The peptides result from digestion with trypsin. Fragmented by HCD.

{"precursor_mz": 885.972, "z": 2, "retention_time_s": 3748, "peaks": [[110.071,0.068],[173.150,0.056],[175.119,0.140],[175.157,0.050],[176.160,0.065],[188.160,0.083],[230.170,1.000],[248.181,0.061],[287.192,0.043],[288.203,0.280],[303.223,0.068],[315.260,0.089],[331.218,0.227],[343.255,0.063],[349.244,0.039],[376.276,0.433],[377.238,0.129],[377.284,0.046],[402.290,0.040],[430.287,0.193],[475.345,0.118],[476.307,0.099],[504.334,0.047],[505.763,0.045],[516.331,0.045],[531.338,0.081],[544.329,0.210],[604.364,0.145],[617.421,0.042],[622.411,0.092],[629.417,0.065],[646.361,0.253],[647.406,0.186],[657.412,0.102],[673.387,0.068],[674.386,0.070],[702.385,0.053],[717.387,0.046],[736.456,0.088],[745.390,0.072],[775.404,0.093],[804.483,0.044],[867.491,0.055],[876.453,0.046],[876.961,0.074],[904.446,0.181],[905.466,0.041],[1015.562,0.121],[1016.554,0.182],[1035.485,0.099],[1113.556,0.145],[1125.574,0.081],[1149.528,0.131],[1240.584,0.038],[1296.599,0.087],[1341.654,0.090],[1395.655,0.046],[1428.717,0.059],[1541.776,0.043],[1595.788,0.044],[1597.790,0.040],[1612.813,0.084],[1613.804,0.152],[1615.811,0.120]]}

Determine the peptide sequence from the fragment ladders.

Precursor: m/z 885.972; charge: 2+; neutral mass: 1769.929 Da.

y series from the C-terminal end, starting value H2O + H+ (19.018):
y1 376.276: +357.258 = K(+229.16)
y2 475.345: +99.069 = V
y3 622.411: +147.066 = F
y4 736.456: +114.045 = N
y5 867.491: +131.035 = M
y7 1125.574: +258.083 = a mass that would fit E + E
y9 1341.654: +216.080 = a gap, perhaps D + T, or E + S
How far from the last y ion to MH+? 429.28 = a gap, perhaps L/I + S, or T + V, after taking off the terminal +229.16

b series (read from the N-terminus; start 1.007, a proton):
b1 331.218: +330.211 = T with the terminal +229.16
b2 430.287: +99.069 = V
b3 531.338: +101.051 = T
b4 646.361: +115.023 = D
b5 775.404: +129.043 = E
b6 904.446: +129.042 = E
b7 1035.485: +131.039 = M
b8 1149.528: +114.043 = N
b9 1296.599: +147.071 = F
b10 1395.655: +99.056 = V
The gap from the last b ion to the whole peptide (MH+, less water) is 357.27, which corresponds to K(+229.16)

The spectrum is assigned to (+229.16)-TVTDEEMNFVK(+229.16), calculated mass 1769.928 Da.

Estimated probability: 0.99
Peak assignments:
  230.170 tag ion
  303.223 a1
  331.218 b1
  376.276 y1
  402.290 a2
  430.287 b2
  475.345 y2
  531.338 b3
  622.411 y3
  646.361 b4
  736.456 y4
  775.404 b5
  867.491 y5
  876.453 a6
  876.961 precursor-H2O++
  904.446 b6
  1035.485 b7
  1125.574 y7
  1149.528 b8
  1296.599 b9
  1341.654 y9
  1395.655 b10